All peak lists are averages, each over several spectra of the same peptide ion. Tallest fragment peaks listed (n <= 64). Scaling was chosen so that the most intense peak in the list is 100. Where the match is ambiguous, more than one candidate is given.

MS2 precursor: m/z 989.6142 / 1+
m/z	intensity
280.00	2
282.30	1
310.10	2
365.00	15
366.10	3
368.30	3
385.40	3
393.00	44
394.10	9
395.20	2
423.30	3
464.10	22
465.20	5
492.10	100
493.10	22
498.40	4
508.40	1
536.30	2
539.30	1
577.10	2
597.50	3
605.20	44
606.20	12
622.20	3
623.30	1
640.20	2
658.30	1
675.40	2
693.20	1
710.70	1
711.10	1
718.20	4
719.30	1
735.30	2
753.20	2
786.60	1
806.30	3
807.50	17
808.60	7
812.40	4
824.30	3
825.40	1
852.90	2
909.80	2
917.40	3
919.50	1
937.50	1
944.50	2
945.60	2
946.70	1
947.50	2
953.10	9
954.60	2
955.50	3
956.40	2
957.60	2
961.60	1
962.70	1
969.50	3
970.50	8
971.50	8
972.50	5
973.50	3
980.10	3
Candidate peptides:
1. Q(pyro)APLVLIPR (0.95)
Modifications: cyclisation to pyroglutamate on Q1
Elemental formula: C47H80N12O11
Share of listed intensity explained: 68%
Stretches of unproven order: Q1-A2, P3-L4, I7-R9
What each peak is:
- 807.50: y7
- 393.00: b4
- 492.10: b5
- 605.20: b6
- 365.00: a4
- 464.10: a5
- 394.10: b4 isotope
- 493.10: b5 isotope
- 606.20: b6 isotope
- 808.60: y7 isotope

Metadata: The analysed material came from Escherichia coli. Frag. method: CID. Fragment tolerance: 0.5 m/z.